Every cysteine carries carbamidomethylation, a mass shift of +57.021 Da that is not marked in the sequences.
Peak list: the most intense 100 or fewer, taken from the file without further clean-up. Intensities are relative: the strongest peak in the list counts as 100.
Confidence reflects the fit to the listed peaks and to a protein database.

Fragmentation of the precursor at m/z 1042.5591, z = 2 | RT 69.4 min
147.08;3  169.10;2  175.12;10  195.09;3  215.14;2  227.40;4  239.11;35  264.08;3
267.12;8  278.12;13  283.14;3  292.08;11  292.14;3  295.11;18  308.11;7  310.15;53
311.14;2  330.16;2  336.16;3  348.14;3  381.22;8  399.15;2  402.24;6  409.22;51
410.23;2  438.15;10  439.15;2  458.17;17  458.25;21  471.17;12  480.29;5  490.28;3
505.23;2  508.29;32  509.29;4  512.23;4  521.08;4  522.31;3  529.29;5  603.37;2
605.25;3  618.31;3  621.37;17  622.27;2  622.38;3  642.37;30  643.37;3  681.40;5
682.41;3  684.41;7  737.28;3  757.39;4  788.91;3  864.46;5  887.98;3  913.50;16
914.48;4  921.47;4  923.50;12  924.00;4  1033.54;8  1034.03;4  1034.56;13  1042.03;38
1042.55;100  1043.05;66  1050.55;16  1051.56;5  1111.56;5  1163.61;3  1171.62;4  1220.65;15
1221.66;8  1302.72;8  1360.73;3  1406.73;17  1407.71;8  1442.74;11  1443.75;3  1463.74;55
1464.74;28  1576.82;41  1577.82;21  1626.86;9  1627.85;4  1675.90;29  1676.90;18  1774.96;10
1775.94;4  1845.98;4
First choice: THAVVLGGEGLHGVDLAPWR [very high, 99%]
Mods: none
Molecular formula: C94H146N28O26
Error: +3.5 ppm
Matched intensity: 62%
Cleavages seen: 15 of 19
Protein match: Non-ribosomal peptide synthetase (MXAN_4296, Q1D4F2)
Location: 791-810
Measured neutral mass: 2083.104 Da
Residues whose order the peaks leave open: T1-H2, G8-E9, G13-V14, P18-W19
Fragment ions:
| m/z | ion |
|---|---|
| 169.10 | internal-AP |
| 175.12 | y(1) |
| 195.09 | internal-HG |
| 239.11 | b(2) |
| 292.14 | b(3)-H2O |
| 310.15 | b(3) |
| 381.22 | a(4) |
| 409.22 | b(4) |
| 410.23 | b(4) M+1 |
| 458.25 | y(3) |
| 480.29 | a(5) |
| 490.28 | b(5)-H2O |
| 508.29 | b(5) |
| 509.29 | b(5) M+1 |
| 529.29 | y(4) |
| 603.37 | b(6)-H2O |
| 621.37 | b(6) |
| 622.38 | b(6) M+1 |
| 642.37 | y(5) |
| 643.37 | y(5) M+1 |
| 757.39 | y(6) |
| 788.91 | y(15)²⁺ |
| 864.46 | b(9) |
| 887.98 | y(17)²⁺ |
| 913.50 | y(8) |
| 921.47 | b(10) |
| 923.50 | y(18)²⁺ |
| 924.00 | y(18)²⁺ M+1 |
| 1033.54 | prec-H2O²⁺ |
| 1034.56 | b(11) |
| 1050.55 | y(9) |
| 1163.61 | y(10) |
| 1171.62 | b(12) |
| 1220.65 | y(11) |
| 1221.66 | y(11) M+1 |
| 1406.73 | y(13) |
| 1442.74 | b(15) |
| 1443.75 | b(15) M+1 |
| 1463.74 | y(14) |
| 1464.74 | y(14) M+1 |
| 1576.82 | y(15) |
| 1577.82 | y(15) M+1 |
| 1626.86 | b(17) |
| 1627.85 | b(17) M+1 |
| 1675.90 | y(16) |
| 1676.90 | y(16) M+1 |
| 1774.96 | y(17) |
| 1845.98 | y(18) |

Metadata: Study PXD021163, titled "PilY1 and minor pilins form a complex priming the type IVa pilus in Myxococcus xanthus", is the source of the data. The sample under study is from Myxococcus xanthus DK 1622. Sample details: strain: DK1622 derivative. Peptides were produced with trypsin as the protease. The instrument used was Q Exactive.